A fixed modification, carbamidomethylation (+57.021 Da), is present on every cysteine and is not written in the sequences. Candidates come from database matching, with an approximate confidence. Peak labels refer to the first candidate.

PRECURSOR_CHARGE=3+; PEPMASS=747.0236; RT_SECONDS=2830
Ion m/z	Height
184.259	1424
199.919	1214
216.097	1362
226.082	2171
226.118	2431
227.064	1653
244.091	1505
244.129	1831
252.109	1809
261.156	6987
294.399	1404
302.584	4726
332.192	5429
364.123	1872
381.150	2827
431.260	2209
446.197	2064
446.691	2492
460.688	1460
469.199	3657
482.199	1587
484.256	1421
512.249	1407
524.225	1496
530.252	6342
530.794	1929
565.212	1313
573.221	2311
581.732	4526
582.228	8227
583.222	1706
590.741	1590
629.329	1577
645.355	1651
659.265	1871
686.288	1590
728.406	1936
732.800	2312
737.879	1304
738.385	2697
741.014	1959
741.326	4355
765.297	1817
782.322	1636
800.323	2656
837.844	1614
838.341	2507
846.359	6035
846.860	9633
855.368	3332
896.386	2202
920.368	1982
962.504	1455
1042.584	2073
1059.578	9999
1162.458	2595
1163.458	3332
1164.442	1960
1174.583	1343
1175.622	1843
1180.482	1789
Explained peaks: y2 261.156, y3 332.192, y4 431.260, y6 645.355, y10 1059.578, b2 244.091, b3 381.150, b7 800.323, b8^2+ 469.199, b10 1180.482, b10^2+ 590.741, b15^2+ 855.368, y2-NH3 244.129, b2-H2O 226.082, b2-NH3 227.064, b3-NH3 364.123, b7-H2O 782.322, b8-NH3 920.368, b8-NH3^2+ 460.688, b9-H2O^2+ 524.225, b10-H2O 1162.458, b10-NH3 1163.458, b10-H2O^2+ 581.732, b10-NH3^2+ 582.228, b12-NH3^2+ 659.265, b13-NH3^2+ 732.800, b15-H2O^2+ 846.359, b15-NH3^2+ 846.860, b16-NH3^2+ 896.386, a2 216.097, p-H2O^3+ 741.014, internal HN 252.109, internal THQD 482.199, internal PGFLDV 629.329
First choice: QDHNGFTHQDPGFLDVVANK
Conf.: 99%
Modifications: none; Chemical formula: C98H143N29O32; Theoretical neutral mass: 2238.0454 Da; Share of listed intensity explained: 65%; Bonds covered: 10 of 19; From protein: Xylulose 5-phosphate/Fructose 6-phosphate phosphoketolase N-terminal domain-containing protein (ASPBRDRAFT_137379, A0A1L9U589); Residues: 548-567; Residues whose order the peaks leave open: Q1-D2, N4-T7, Q9-D10, P11-L14, N19-K20

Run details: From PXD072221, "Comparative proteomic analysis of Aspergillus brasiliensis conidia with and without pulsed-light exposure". Sample source (organism): Aspergillus brasiliensis CBS 101740. The sample: strain: CBS 101740; material: conidia; treatment: untreated control; dose: 0 J/cm2. Protease used: trypsin. Note that the instrument was Q Exactive HF.